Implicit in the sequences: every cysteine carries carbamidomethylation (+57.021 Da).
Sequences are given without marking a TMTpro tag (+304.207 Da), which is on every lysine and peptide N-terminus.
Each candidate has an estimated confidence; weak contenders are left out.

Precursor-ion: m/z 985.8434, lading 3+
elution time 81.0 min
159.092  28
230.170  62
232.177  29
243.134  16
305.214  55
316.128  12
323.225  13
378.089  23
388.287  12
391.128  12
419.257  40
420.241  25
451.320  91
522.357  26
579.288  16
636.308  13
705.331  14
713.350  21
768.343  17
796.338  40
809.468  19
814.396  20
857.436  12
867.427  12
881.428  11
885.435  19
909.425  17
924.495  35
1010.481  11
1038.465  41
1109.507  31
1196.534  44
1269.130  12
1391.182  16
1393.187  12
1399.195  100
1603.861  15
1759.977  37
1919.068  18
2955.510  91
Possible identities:
- NCGCLEASPSLEQLREENLK | 0.99
Modifications: only the fixed ones; Theoretical neutral mass: 2954.5087 Da; Precursor mass error: -0.1 ppm; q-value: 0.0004; Taxon: Mus musculus
Labelled peaks:
- tag ion, 305.214
- internal CGC, 378.089
- b1, 419.257
- y1, 451.320
- b2, 579.288
- b3, 636.308
- a4, 768.343
- b4, 796.338
- a5, 881.428
- b5, 909.425
- b6, 1038.465
- b7, 1109.507
- b8, 1196.534
- y19²⁺, 1269.130
- y12, 1759.977
- precursor, 2955.510

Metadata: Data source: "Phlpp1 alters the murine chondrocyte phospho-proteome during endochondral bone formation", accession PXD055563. Source organism: Mus musculus. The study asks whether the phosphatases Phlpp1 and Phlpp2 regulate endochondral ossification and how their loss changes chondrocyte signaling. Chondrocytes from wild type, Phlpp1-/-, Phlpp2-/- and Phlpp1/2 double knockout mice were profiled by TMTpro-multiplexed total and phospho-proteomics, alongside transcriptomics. The sample: material: chondrocytes; extract: total protein (unenriched); fraction: 08. Cleavage enzyme: trypsin. Analysis was carried out on Orbitrap Fusion Lumos.